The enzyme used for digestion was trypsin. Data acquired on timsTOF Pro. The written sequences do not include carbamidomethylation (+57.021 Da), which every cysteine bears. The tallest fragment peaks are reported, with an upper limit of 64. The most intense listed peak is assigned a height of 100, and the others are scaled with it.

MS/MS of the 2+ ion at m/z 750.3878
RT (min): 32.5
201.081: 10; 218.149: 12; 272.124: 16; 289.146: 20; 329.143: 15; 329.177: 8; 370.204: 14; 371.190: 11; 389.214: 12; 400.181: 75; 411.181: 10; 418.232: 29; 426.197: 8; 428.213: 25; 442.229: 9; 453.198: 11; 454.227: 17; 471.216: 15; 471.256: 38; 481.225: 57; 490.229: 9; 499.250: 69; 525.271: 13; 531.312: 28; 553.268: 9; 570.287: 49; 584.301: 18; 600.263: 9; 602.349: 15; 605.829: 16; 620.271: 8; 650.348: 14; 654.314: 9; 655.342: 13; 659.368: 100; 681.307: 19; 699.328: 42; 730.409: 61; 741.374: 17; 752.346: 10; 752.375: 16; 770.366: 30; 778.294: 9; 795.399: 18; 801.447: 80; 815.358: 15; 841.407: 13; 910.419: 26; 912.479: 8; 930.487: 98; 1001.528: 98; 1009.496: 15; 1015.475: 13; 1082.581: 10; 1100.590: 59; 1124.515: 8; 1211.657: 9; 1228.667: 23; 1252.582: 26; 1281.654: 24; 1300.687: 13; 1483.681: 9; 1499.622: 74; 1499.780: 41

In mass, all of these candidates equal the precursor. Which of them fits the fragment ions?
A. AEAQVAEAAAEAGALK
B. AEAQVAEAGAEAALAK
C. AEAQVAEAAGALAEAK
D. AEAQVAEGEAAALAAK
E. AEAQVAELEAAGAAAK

Choice C, AEAQVAEAAGALAEAK. The number of matched b and y ions is 15 for A, 15 for B, 19 for C, 12 for D and 12 for E.

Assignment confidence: very high, 99%
Assignments:
- 218.149: y2
- 272.124: b3
- 329.143: int. EAQ
- 329.177: y3-H2O
- 371.190: int. VAEA
- 400.181: b4
- 418.232: y4
- 428.213: int. EAQV
- 471.256: a5
- 499.250: b5
- 531.312: y5
- 553.268: b6-NH3
- 570.287: b6
- 602.349: y6
- 605.829: y13-H2O^2
- 650.348: y14^2
- 659.368: y7
- 699.328: b7
- 730.409: y8
- 741.374: p-H2O^2
- 752.346: b8-H2O
- 770.366: b8
- 801.447: y9
- 841.407: b9
- 912.479: y10-H2O
- 930.487: y10
- 1001.528: y11
- 1082.581: y12-H2O
- 1100.590: y12
- 1228.667: y13